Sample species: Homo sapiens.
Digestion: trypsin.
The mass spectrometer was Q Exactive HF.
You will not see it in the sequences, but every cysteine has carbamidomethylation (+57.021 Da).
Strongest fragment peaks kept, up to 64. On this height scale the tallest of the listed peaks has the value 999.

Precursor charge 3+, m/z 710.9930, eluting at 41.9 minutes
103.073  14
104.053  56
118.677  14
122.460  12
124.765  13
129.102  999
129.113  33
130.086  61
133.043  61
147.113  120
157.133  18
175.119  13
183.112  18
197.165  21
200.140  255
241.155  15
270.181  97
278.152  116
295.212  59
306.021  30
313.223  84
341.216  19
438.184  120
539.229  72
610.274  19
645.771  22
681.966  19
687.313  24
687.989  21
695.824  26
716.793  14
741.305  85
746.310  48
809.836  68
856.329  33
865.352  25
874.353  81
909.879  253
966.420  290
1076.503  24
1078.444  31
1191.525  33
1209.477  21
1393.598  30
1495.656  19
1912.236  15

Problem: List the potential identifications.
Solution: AKLAEQAERYDDMATCMK (0.99)

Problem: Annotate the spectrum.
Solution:
129.102  y1-18
966.420  y16^2
200.140  b2
909.879  y15^2
438.184  y3
147.113  y1
278.152  y2
741.305  y6
313.223  b3
874.353  y14^2
539.229  y4
809.836  y13^2
133.043  imm. C(cam)
130.086  y1-17
295.212  b3-18
104.053  imm. M
129.113  imm. R
856.329  y7
695.824  b12^2
865.352  y14-18^2
687.313  b12-17^2
645.771  y10^2
610.274  y5
183.112  b2-17